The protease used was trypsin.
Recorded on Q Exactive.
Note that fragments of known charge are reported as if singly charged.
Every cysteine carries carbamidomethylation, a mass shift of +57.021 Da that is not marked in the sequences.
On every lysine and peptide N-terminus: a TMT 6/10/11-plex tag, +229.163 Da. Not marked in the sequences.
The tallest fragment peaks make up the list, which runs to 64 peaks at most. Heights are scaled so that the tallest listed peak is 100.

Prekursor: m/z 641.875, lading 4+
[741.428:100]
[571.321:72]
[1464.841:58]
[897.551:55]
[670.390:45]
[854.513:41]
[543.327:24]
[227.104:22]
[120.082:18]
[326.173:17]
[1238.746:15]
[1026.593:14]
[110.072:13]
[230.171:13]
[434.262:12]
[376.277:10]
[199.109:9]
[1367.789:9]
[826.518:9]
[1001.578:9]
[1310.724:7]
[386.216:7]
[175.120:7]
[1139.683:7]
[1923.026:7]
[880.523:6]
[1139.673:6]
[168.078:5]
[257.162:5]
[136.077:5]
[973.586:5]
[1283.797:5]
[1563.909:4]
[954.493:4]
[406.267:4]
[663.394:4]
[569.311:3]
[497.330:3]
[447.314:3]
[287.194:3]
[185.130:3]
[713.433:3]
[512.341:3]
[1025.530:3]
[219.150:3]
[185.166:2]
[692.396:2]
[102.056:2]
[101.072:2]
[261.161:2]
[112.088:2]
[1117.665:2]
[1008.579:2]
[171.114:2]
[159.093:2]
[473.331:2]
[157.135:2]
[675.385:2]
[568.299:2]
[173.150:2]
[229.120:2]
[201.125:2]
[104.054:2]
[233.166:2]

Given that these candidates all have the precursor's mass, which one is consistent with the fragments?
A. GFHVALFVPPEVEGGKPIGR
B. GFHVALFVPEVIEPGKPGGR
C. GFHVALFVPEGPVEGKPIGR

B: GFHVALFVPEVIEPGKPGGR. Looking at matched b and y ions, we get 11 for A, 16 for B and 13 for C.

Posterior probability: 0.99
Assigned peaks: 175.12 is y1, 386.22 is y4, 897.55 is y7, 1026.59 is y8, 1139.67 is y9, 1238.75 is y10, 1367.79 is y11, 1464.84 is y12, 1563.91 is y13, 287.19 is b1, 434.26 is b2, 571.32 is b3, 670.39 is b4, 741.43 is b5, 854.51 is b6, 1001.58 is b7, 880.52 is y7-NH3, 1008.58 is y8-H2O, 406.27 is a2, 543.33 is a3, 713.43 is a5, 826.52 is a6, 973.59 is a7, 157.14 is int. AL-CO, 171.11 is int. VA, 185.13 is int. AL, 199.11 is int. PE-CO, 201.13 is int. EV-CO, 227.10 is int. PE, 229.12 is int. EV, 233.17 is int. LF-CO, 261.16 is int. LF, 326.17 is int. VPE, 512.34 is int. PGK, 568.30 is int. PEVIE, 102.06 is imm E, 110.07 is imm H, 112.09 is imm R-NH3, 120.08 is imm F, 230.17 is cleaved tag